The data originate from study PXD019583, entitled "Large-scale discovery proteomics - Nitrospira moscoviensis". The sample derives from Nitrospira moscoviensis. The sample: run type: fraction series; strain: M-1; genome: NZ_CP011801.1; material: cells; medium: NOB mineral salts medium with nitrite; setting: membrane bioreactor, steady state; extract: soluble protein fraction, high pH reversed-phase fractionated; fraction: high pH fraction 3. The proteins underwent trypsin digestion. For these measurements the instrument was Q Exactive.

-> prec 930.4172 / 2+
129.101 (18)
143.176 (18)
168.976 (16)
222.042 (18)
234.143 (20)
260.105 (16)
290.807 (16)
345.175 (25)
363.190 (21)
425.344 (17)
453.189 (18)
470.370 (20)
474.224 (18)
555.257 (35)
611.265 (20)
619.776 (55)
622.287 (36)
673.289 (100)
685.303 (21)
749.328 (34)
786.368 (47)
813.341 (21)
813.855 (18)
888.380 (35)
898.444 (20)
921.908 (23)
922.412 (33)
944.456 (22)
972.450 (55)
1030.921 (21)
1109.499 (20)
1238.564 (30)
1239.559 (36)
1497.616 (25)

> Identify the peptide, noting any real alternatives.
TREGNDLWHEMQESK
Assignment confidence: very high, 99%
Competing matches: none found

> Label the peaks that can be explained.
234.143 y2 +SK; 363.190 y3 +E; 622.287 y5 +MQ; 888.380 y7 +HE; 673.289 b6; 786.368 b7 +L; 972.450 b8 +W; 1109.499 b9 +H; 555.257 b9^2+; 1238.564 b10 +E; 619.776 b10^2+; 685.303 b11^2+ +M; 749.328 b12^2+ +Q; 813.855 b13^2+ +E; 129.101 y1-18; 345.175 y3-18; 474.224 y4-17; 611.265 b10-17^2+; 944.456 a8; 921.908 precursor-17^2+; 260.105 internal-MQ; 453.189 internal-WHE; 922.412 precursor-17^2+ isotope; 1239.559 b10 isotope

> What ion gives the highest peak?
m/z 673.289: b6, the first 6 residues (TREGND), charge 1+.

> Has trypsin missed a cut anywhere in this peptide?
1 missed, following R2.

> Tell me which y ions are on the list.
y2, y3, y5 and y7.